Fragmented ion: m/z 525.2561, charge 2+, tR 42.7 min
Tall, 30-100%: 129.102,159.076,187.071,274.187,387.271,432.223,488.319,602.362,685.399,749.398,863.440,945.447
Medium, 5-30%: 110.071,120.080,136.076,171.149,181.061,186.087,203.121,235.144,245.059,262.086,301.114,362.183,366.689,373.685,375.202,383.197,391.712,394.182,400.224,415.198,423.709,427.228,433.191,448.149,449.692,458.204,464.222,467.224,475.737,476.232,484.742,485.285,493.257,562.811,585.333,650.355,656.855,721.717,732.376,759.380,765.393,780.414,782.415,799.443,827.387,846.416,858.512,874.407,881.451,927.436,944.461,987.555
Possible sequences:
#1 DANM(+15.99)NTLRV	almost certain
PTMs: oxidation on M4 | Chemical formula: C41H72N14O16S | Precursor error: +0.5 ppm | Intensity explained: 61% | Source protein: Beta-mannosidase (MANBA, O00462) | Observed mass: 1048.498 Da
Marked peaks: y5 at 602.362, a2 at 159.076, y6 at 749.398, y2 at 274.187, y4 at 488.319, y7 at 863.440, y3 at 387.271, y7^2+ at 432.223, b2 at 187.071, y6-CH4SO at 685.399, b3 at 301.114, y7-CH4SO at 799.443, internal NM(+15.99) at 262.086, precursor-CH4SO^2+ at 493.257, y7-NH3 at 846.416, y5-NH3 at 585.333, b4 at 448.149, y7-NH3^2+ at 423.709, internal AN at 186.087, internal NTLR at 485.285, y7-CH4SO^2+ at 400.224, b8-NH3^2+ at 458.204, y6^2+ at 375.202, y6-NH3 at 732.376, y6-NH3^2+ at 366.689

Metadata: The sample analysed here came from Homo sapiens. Recorded for this sample: extract: HLA-I bound peptides (immunoprecipitation). Protease: none. Data were collected with HCD fragmentation on Orbitrap Fusion Lumos.